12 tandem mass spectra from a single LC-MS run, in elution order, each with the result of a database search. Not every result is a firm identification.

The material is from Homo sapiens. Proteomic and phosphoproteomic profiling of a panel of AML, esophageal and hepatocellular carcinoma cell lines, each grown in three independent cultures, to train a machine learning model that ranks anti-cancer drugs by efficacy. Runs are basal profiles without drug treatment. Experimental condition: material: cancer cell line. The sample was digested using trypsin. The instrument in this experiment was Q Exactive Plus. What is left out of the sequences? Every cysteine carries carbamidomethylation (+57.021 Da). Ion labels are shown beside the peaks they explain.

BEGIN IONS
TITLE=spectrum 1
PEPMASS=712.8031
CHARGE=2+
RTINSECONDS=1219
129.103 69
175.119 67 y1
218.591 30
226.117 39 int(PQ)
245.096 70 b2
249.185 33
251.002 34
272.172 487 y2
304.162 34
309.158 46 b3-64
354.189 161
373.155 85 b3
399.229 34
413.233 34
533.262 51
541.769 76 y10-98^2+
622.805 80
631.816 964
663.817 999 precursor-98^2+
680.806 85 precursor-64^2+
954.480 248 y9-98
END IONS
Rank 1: M(ox)PQPSSGRES(ph)PR
Posterior probability: 80%
Not ruled out: M(ox)PQPS(ph)SGRESPR, probability 5%
Localization is not certain.
Protein's organism: Homo sapiens

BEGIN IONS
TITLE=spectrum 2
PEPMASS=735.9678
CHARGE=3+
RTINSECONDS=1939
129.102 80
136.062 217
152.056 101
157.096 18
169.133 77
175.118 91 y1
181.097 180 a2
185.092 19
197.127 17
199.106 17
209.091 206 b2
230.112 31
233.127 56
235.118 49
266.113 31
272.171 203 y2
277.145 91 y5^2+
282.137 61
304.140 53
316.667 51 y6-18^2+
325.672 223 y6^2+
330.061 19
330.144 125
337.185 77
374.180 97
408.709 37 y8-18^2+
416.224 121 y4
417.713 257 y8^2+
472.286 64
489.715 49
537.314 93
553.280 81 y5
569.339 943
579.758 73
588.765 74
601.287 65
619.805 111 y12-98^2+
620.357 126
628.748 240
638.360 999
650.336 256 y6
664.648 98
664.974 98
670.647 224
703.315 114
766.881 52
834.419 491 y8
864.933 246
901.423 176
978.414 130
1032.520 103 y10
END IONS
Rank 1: (pyro)-QPPYS(ph)PHHS(ph)PTPSPHGSPR
Posterior probability: 85%
Not ruled out: (pyro)-QPPY(ph)SPHHS(ph)PTPSPHGSPR, probability 10%
Localization is not certain.
Modified residues: cyclisation to pyroglutamate on the N-terminus, phosphorylation on S5 and phosphorylation on S9
Cleavages seen: 8 of 18
Protein's organism: Homo sapiens

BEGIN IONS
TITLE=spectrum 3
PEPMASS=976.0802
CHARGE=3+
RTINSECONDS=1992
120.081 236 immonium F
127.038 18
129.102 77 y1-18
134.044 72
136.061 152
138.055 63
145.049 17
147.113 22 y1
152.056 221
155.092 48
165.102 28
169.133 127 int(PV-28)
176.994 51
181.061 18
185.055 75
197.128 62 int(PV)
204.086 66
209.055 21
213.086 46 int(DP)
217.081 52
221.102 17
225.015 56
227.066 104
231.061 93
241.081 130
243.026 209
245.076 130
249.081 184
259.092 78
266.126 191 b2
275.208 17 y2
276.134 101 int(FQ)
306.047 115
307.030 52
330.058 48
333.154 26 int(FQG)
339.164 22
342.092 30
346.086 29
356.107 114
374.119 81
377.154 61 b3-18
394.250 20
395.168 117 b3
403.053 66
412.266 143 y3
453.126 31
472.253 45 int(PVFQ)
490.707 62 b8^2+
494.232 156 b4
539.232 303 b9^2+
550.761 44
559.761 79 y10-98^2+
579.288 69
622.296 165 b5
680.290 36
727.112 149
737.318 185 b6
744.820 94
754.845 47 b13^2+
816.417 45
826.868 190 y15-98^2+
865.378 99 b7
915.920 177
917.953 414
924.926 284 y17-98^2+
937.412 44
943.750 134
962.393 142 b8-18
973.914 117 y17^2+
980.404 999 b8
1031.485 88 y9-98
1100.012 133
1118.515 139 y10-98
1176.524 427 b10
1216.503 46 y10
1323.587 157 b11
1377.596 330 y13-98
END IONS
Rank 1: HQEVQDQDPVFQGSDSSGYQS(ph)DHKK
Posterior probability: 90%
Not ruled out: HQEVQDQDPVFQGSDSS(ph)GYQSDHKK, probability 5%
Localization is not certain.
Modified residues: phosphorylation on S21
Cleavages seen: 15 of 24
Protein's organism: Homo sapiens

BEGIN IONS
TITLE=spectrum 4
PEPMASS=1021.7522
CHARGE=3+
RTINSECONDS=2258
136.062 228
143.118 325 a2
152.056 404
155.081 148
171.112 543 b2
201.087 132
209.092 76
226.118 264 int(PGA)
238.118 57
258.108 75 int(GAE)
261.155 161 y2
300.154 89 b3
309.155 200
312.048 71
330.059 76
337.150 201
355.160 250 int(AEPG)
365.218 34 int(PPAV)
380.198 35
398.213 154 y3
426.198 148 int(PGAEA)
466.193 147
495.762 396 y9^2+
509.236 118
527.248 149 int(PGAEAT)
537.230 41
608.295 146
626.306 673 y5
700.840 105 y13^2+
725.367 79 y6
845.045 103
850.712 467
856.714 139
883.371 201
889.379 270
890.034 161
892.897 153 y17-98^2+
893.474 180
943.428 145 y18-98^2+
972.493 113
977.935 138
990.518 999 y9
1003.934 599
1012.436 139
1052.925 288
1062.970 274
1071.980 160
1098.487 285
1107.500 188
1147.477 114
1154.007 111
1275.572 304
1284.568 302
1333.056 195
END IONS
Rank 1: VAEPGAEATS(ph)STGEES(ph)GSEHPPAVPMHNK
Posterior probability: 20%
Not ruled out: VAEPGAEATSS(ph)TGEES(ph)GSEHPPAVPMHNK, probability 20%; VAEPGAEAT(ph)SSTGEES(ph)GSEHPPAVPMHNK, probability 20%
Localization is not certain.

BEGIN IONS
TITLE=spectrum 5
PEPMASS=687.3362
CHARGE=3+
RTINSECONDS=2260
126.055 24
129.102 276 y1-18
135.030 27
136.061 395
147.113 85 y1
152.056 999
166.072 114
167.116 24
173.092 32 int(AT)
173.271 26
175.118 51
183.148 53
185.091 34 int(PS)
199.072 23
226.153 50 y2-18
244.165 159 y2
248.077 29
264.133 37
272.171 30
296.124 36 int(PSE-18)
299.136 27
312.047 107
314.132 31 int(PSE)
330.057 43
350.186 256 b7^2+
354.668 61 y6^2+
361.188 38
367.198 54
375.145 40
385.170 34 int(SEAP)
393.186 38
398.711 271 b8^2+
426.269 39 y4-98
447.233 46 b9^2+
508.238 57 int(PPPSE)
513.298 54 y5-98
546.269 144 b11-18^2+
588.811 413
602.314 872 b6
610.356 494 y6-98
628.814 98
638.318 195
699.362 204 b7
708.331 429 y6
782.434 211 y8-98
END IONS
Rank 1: KVSSEAPPPSEAATPSLS(ph)PK
Posterior probability: 95%
Modified residues: phosphorylation on S18
Cleavages seen: 7 of 19
Protein's organism: Homo sapiens

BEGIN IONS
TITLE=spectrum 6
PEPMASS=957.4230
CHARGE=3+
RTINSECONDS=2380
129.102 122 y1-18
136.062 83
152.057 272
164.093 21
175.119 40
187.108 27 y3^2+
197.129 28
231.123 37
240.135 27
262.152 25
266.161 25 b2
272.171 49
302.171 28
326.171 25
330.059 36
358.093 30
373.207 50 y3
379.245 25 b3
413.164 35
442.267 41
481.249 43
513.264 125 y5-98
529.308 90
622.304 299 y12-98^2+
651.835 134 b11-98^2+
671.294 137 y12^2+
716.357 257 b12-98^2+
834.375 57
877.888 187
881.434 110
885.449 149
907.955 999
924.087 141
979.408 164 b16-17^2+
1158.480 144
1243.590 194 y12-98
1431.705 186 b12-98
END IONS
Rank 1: KHIKEEPLS(ph)EEEPCTSTAIAS(ph)PEK
Posterior probability: 85%
Modified residues: phosphorylation on S9 and phosphorylation on S21
Cleavages seen: 4 of 23
Protein's organism: Homo sapiens

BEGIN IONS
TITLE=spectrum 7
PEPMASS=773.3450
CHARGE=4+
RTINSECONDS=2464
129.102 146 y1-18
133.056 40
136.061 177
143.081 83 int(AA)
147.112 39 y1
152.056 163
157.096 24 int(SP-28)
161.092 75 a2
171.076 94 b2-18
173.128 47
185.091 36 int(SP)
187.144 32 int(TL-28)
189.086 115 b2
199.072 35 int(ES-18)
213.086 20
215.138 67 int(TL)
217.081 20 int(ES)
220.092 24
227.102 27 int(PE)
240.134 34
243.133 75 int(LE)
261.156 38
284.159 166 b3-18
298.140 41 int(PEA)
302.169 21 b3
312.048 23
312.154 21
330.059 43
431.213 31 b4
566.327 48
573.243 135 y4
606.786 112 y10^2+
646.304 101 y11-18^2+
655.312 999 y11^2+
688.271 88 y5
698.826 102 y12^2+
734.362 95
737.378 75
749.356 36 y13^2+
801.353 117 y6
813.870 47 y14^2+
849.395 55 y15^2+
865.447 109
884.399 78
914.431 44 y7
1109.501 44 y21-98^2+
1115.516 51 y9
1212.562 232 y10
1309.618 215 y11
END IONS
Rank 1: STLESEKPGS(ph)PEAAETSPPSNIIDHCEK
Posterior probability: 95%
Modified residues: phosphorylation on S10
Cleavages seen: 15 of 27
Protein's organism: Homo sapiens

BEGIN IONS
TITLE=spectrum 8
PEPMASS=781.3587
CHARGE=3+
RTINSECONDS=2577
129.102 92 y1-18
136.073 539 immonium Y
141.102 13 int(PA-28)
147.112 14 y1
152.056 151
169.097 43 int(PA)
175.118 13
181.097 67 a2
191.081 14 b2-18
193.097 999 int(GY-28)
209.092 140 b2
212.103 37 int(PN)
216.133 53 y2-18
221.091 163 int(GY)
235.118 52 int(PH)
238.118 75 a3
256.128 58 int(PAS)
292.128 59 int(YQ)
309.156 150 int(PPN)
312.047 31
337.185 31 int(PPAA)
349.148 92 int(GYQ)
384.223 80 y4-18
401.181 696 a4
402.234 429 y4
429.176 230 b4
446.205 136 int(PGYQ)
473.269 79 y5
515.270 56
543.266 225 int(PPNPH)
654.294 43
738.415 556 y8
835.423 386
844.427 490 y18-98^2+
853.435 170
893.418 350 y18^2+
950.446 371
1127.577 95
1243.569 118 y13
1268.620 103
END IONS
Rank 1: (pyro)-QPGYQPPNPHPGPSS(ph)PPAAPASK
Posterior probability: 75%
Not ruled out: (pyro)-QPGYQPPNPHPGPS(ph)SPPAAPASK, probability 15%
Localization is not certain.
Protein's organism: Homo sapiens

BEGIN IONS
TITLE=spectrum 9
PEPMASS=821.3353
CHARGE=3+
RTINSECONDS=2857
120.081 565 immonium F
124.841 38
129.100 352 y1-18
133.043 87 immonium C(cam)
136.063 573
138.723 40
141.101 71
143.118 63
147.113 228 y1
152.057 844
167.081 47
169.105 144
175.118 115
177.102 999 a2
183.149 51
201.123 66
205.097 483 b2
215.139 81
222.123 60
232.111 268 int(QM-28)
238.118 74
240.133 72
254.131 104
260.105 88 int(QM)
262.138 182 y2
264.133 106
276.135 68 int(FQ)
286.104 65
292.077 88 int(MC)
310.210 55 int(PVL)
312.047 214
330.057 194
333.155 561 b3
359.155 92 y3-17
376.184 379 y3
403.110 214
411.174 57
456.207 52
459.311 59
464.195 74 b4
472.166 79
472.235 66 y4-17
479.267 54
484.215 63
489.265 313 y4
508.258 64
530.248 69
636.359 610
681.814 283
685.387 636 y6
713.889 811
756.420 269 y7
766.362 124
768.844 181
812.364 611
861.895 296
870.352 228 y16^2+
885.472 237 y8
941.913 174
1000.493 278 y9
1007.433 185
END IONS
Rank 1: GFQMCVSSSSS(ph)SHDEAPVLNDK
Posterior probability: 20%
Not ruled out: GFQMCVSSSSSS(ph)HDEAPVLNDK, probability 20%; GFQMCVSSSS(ph)SSHDEAPVLNDK, probability 15%; GFQMCVS(ph)SSSSSHDEAPVLNDK, probability 15%
Localization is not certain.

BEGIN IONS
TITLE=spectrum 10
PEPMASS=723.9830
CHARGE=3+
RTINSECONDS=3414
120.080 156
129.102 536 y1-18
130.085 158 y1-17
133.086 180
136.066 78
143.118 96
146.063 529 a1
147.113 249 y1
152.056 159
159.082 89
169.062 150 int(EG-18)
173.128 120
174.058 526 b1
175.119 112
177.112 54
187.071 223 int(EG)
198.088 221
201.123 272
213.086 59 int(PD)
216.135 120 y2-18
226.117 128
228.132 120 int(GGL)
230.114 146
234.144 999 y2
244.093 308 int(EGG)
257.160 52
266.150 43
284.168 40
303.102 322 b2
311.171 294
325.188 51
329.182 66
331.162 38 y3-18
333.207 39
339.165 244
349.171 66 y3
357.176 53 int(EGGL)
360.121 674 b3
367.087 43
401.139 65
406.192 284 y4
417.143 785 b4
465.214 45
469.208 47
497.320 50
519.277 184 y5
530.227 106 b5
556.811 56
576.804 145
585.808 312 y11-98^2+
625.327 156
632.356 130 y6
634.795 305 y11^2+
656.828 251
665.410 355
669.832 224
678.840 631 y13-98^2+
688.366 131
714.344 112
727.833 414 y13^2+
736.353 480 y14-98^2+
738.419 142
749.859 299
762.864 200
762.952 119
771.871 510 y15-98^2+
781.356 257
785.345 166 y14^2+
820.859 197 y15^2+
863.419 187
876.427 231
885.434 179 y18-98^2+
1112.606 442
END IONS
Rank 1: (ac)-MEGGLADGEPDRTS(ph)LLGDSK
Posterior probability: 65%
Not ruled out: (ac)-MEGGLADGEPDRT(ph)SLLGDSK, probability 30%
Localization is not certain.
Protein's organism: Homo sapiens

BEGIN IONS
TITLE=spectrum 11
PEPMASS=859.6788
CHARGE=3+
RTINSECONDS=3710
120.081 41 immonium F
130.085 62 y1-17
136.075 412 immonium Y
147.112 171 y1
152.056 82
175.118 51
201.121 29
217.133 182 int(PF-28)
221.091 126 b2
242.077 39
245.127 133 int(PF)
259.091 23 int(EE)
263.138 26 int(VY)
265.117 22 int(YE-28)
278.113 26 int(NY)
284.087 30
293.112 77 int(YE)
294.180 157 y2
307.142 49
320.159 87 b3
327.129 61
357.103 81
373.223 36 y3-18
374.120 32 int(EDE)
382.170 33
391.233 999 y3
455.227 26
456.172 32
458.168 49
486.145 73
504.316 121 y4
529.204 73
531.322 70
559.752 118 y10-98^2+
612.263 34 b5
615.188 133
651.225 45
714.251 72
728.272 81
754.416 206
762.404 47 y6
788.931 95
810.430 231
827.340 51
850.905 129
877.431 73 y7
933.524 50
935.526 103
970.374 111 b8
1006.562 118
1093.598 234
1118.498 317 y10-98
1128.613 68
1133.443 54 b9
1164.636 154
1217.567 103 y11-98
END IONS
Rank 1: YGVYEDENYEVGS(ph)DDEEIPFK
Posterior probability: 99%
Modified residues: phosphorylation on S13
Cleavages seen: 11 of 20
Protein's organism: Homo sapiens

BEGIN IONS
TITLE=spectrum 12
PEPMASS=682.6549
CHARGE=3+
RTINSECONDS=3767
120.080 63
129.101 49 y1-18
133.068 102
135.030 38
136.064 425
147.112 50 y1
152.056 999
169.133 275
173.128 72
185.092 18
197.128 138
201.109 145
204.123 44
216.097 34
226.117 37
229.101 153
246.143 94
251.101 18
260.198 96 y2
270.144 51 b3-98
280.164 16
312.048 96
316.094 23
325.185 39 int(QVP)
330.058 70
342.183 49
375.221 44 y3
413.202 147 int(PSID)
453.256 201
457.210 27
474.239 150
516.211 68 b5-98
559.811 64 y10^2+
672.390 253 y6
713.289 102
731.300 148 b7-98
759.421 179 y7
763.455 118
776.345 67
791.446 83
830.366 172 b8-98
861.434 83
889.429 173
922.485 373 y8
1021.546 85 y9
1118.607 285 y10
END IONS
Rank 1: S(ph)LSMDSQVPVYSPSIDLK
Posterior probability: 60%
Not ruled out: SLS(ph)MDSQVPVYSPSIDLK, probability 30%; SLSMDS(ph)QVPVYSPSIDLK, probability 10%
Localization is not certain.
Protein's organism: Homo sapiens